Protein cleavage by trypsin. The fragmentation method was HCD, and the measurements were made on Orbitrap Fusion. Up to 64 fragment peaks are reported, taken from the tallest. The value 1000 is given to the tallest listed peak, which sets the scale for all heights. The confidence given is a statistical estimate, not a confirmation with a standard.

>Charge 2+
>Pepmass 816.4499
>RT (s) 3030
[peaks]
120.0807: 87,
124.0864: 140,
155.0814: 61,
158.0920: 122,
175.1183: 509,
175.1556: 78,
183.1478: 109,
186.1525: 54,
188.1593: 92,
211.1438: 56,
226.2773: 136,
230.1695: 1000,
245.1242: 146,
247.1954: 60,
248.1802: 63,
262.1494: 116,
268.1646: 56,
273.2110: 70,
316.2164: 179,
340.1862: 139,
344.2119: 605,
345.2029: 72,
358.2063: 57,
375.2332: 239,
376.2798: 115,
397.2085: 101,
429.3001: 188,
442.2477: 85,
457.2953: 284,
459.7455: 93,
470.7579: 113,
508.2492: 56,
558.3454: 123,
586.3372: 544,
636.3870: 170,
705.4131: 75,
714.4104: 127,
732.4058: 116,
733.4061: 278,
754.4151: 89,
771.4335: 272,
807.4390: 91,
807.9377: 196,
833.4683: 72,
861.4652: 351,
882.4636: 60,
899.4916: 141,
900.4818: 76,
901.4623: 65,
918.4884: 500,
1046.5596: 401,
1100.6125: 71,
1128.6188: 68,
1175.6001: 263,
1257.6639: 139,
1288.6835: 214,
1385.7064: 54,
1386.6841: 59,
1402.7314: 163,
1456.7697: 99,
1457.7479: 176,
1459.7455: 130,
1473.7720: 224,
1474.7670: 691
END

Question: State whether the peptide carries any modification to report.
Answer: Yes. Modification entry: a TMT 6/10/11-plex tag on the N-terminus.

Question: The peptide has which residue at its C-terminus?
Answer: R = arginine.

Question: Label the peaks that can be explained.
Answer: 230.1695 -> cleaved tag; 344.2119 -> b_1; 586.3372 -> b_3; 175.1183 -> y_1; 918.4884 -> b_6; 1046.5596 -> y_9; 861.4652 -> b_5; 457.2953 -> b_2; 733.4061 -> b_4; 771.4335 -> y_7; 1175.6001 -> y_10; 375.2332 -> y_3; 1288.6835 -> y_11; 807.9377 -> parent-NH3(2+); 429.3001 -> a_2; 316.2164 -> a_1; 245.1242 -> y_2-NH3; 899.4916 -> y_8; 340.1862 -> internal PLE; 1257.6639 -> b_9; 714.4104 -> y_6; 558.3454 -> a_3; 158.0920 -> y_1-NH3; 262.1494 -> y_2; 183.1478 -> internal PL-CO; 397.2085 -> internal GPLE; 807.4390 -> parent-H2O(2+); 120.0807 -> immonium F; 900.4818 -> b_6-H2O; 705.4131 -> a_4; 833.4683 -> a_5; 1128.6188 -> b_8; 901.4623 -> b_6-NH3; 155.0814 -> internal GP; 882.4636 -> y_8-NH3; 358.2063 -> y_3-NH3; 268.1646 -> internal GPL; 211.1438 -> internal PL

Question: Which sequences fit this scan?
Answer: [TMT6plex]-NLEFQGPLEISR
How sure: 0.99
Not ruled out: n/a

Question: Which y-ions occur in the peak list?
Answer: y1, y2, y3, y6, y7, y8, y9, y10 and y11.

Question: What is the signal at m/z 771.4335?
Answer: Peak at m/z 771.4335, assigned y_7: the last 7 residues (GPLEISR), charge 1+.

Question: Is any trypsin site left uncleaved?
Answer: Count: 0.